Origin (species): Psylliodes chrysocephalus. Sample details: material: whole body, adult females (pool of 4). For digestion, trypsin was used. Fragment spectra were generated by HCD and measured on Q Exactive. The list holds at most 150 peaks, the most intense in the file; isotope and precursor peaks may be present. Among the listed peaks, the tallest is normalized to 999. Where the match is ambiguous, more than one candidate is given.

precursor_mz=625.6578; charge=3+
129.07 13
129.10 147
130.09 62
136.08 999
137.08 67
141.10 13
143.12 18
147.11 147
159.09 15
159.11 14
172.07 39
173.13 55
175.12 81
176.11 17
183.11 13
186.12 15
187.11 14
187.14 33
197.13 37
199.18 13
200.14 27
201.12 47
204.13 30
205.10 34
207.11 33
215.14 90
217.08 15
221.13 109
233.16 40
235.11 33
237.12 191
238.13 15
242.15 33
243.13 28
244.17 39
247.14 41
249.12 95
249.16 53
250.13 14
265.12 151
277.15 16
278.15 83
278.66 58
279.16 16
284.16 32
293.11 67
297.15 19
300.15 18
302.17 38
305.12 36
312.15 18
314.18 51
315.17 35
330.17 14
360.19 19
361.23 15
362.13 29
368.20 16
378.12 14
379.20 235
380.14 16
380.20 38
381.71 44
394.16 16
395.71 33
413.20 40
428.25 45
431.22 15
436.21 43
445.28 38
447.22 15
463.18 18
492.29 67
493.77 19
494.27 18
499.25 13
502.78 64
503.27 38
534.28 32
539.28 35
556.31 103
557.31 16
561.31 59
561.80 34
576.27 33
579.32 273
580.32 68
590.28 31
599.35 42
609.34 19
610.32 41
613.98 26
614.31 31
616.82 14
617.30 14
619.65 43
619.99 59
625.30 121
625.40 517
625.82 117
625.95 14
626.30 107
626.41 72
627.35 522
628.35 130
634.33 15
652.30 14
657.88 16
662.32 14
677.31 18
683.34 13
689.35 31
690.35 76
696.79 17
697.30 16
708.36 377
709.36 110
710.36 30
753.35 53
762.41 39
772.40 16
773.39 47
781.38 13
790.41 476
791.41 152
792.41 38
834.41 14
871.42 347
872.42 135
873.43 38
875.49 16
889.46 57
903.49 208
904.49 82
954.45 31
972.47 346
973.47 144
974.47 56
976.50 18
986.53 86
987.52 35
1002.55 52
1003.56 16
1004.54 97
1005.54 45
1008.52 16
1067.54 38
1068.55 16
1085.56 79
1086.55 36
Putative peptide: KGELQAYLTYESITMK - firm, 99%
Modifications: none
Formula: C84H135N19O27S
Backbone bonds with an ion: 14 of 15
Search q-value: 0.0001
Protein: Apolipophorin (PSYICH_LOCUS3168, A0A9P0CET2)
Protein's organism: Psylliodes chrysocephalus
Precursor neutral mass: 1873.952 Da
Residues whose order the peaks leave open: K1-G2
Peak identities: y1-H2O = 129.10; y1-NH3 = 130.09; Y immonium = 136.08; Y immonium 13C = 137.08; y1 = 147.11; internal-SI-CO = 173.13; internal-SI-H2O = 183.11; b2 = 186.12; internal-LT-CO = 187.14; internal-LT-H2O = 197.13; internal-SI = 201.12; internal-AY-CO = 207.11; internal-LT = 215.14; internal-ES = 217.08; internal-AY = 235.11; internal-TY-CO = 237.12; internal-TY-CO 13C = 238.13; internal-LQ = 242.15; internal-EL = 243.13; internal-YL-CO = 249.16; internal-TY = 265.12; internal-YL = 277.15; y2 = 278.15; b5^2+ = 278.66; b5^2+ 13C = 279.16; internal-SIT-H2O = 284.16; internal-YE = 293.11; b3-H2O = 297.15; internal-GEL = 300.15; internal-SIT = 302.17; internal-ESI-H2O = 312.15; b6^2+ = 314.18; b3 = 315.17; internal-ESI = 330.17; internal-YES-H2O = 362.13; y3 = 379.20; internal-YES = 380.14; y3 13C = 380.20; internal-TYE = 394.16; b7^2+ = 395.71; b4 = 428.25; internal-ESIT = 431.22; y7^2+ = 436.21; y4 = 492.29; b9-H2O^2+ = 493.77; b9-H2O^2+ 13C = 494.27; b9^2+ = 502.78; y9-H2O^2+ = 534.28; b5-NH3 = 539.28; b5 = 556.31; y5-H2O = 561.31; y5 = 579.32; y5 13C = 580.32; a6 = 599.35; b6-H2O = 609.34; b6-NH3 = 610.32; precursor-H2O^3+ = 619.65; precursor-NH3^3+ = 619.99; b6 = 627.35; b6 13C = 628.35; b12-H2O^2+ = 683.34; y6-H2O = 690.35; y6 = 708.36; y6 13C = 709.36; b7-H2O = 772.40; b7-NH3 = 773.39; b7 = 790.41; b7 13C = 791.41; b7 13C2 = 792.41; y7 = 871.42; y7 13C = 872.42; y7 13C2 = 873.43; a8 = 875.49; b8 = 903.49; b8 13C = 904.49; y8 = 972.47; y8 13C = 973.47; y8 13C2 = 974.47; b9-H2O = 986.53; b9-NH3 = 987.52; b9 = 1004.54; b9 13C = 1005.54; y9-H2O = 1067.54; y9-H2O 13C = 1068.55; y9 = 1085.56